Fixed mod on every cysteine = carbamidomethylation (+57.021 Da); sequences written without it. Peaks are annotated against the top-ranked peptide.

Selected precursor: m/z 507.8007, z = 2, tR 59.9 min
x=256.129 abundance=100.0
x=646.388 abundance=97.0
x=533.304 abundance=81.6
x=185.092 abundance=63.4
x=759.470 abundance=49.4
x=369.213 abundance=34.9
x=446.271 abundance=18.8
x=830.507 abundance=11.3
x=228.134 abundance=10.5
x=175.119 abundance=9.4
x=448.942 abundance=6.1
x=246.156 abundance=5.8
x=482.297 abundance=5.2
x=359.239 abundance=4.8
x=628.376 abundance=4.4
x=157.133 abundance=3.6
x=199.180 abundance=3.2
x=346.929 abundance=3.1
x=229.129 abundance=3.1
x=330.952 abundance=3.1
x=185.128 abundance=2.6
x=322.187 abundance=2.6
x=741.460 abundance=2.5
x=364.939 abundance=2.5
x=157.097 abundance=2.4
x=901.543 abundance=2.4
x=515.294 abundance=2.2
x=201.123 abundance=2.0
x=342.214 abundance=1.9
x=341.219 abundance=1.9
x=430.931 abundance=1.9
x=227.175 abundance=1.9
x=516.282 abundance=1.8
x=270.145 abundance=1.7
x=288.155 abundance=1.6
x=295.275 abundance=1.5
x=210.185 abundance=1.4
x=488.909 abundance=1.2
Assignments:
* 157.10 = a2
* 157.13 = internal AL-CO
* 175.12 = y1
* 185.09 = b2
* 185.13 = internal AL
* 199.18 = internal LL-CO
* 201.12 = internal LS
* 227.18 = internal LL
* 228.13 = a3
* 229.13 = y2-NH3
* 246.16 = y2
* 256.13 = b3
* 270.15 = internal LSS-H2O
* 288.16 = internal LSS
* 341.22 = a4
* 342.21 = y3-NH3
* 359.24 = y3
* 369.21 = b4
* 446.27 = y4
* 482.30 = b5
* 515.29 = y5-H2O
* 516.28 = y5-NH3
* 533.30 = y5
* 628.38 = y6-H2O
* 646.39 = y6
* 741.46 = y7-H2O
* 759.47 = y7
* 830.51 = y8
* 901.54 = y9
Peptide candidates:
1. (+42.01)-AAALLSSLAR: 99%
Elemental formula: C44H79N13O14
Theoretical neutral mass: 1013.5869 Da
Precursor error: -0.1 ppm
Intensity explained: 96%
Bonds covered: 9 of 9
Residues the ladder does not order: none

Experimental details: Sample species: Homo sapiens. Peptide fragmentation: HCD.